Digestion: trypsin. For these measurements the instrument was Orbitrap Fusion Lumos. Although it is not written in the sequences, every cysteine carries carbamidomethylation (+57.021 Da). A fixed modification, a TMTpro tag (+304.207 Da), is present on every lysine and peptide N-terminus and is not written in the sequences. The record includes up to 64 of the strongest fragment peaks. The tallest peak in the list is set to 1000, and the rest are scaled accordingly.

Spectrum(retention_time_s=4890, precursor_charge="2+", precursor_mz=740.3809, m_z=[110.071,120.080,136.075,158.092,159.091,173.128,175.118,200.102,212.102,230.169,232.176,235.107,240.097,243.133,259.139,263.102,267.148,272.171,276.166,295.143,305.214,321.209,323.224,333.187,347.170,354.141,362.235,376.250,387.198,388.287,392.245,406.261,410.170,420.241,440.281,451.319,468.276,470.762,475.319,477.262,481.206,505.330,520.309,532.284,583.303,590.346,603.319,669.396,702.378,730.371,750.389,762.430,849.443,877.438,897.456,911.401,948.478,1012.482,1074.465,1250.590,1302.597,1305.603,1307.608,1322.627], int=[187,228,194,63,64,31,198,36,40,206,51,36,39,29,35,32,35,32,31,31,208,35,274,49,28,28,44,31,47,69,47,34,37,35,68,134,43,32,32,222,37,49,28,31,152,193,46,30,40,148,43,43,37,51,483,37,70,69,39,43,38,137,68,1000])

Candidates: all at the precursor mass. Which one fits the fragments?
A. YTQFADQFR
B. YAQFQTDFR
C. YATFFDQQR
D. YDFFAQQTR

D.

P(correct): 99%
Peak identities: imm F at 120.080 | imm Y at 136.075 | y1-NH3 at 158.092 | y1 at 175.118 | y2-NH3 at 259.139 | y2 at 276.166 | cleaved tag at 305.214 | int(FAQ) at 347.170 | y3-NH3 at 387.198 | int(DFF) at 410.170 | a1 at 440.281 | b1 at 468.276 | int(DFFA) at 481.206 | y4 at 532.284 | b2 at 583.303 | y5 at 603.319 | a3 at 702.378 | b3 at 730.371 | y6 at 750.389 | a4 at 849.443 | b4 at 877.438 | y7 at 897.456 | b5 at 948.478 | y8 at 1012.482